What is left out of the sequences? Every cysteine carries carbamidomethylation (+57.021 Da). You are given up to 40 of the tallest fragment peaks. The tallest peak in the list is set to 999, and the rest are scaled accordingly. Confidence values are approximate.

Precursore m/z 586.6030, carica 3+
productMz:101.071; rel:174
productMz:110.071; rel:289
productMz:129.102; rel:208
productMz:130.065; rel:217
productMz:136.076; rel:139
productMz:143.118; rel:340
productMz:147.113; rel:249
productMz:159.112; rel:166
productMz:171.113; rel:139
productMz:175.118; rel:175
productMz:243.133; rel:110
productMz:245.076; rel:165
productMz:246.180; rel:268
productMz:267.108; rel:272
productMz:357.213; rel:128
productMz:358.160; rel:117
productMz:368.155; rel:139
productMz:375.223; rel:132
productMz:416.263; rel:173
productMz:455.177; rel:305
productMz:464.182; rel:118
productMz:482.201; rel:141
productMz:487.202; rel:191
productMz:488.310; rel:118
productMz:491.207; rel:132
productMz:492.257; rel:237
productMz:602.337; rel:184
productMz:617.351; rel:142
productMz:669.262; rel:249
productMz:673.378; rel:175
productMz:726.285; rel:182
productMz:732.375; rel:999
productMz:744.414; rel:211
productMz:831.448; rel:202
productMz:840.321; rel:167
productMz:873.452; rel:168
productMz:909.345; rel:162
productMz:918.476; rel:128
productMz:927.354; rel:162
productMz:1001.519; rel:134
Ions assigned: 110.071 is imm. H, 129.102 is y(1)-H2O+, 147.113 is y(1)+, 243.133 is internal EI, 245.076 is internal DE, 246.180 is y(2)+, 267.108 is b(2)+, 357.213 is y(3)-H2O+, 358.160 is internal DEI, 368.155 is b(3)+, 375.223 is y(3)+, 455.177 is b(8)-H2O++, 464.182 is b(8)++, 487.202 is internal DEIE, 488.310 is y(4)+, 617.351 is y(5)+, 669.262 is b(5)+, 726.285 is b(6)+, 732.375 is y(6)+, 831.448 is y(7)+, 840.321 is b(7)+, 909.345 is b(8)-H2O+, 918.476 is y(8)+, 927.354 is b(8)+
Proposed sequence: HETWDGNSVDEIEVK (0.99)
PTMs: none; Chemical formula: C75H112N20O29; Calculated mass: 1756.7904 Da; Precursor mass error: -1.8 ppm; Explained intensity: 64%; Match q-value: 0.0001; Neutral mass: 1756.787 Da; Residues whose order the peaks leave open: H1-E2, W4-D5

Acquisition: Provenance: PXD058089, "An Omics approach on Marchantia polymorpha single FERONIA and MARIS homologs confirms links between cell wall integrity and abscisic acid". The sample was prepared from Marchantia polymorpha. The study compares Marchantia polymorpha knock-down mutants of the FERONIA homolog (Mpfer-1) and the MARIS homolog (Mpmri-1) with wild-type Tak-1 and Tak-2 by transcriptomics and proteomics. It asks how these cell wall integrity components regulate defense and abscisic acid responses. The sample: run type: fraction series; material: thallus with rhizoids; pooled conditions: Tak-1, Tak-2, Mpfer-1, Mpmri-1; extract: strong cation exchange fractionation; fraction: SCX fraction 7. enzyme=trypsin. Instrument: Q Exactive Plus, HCD.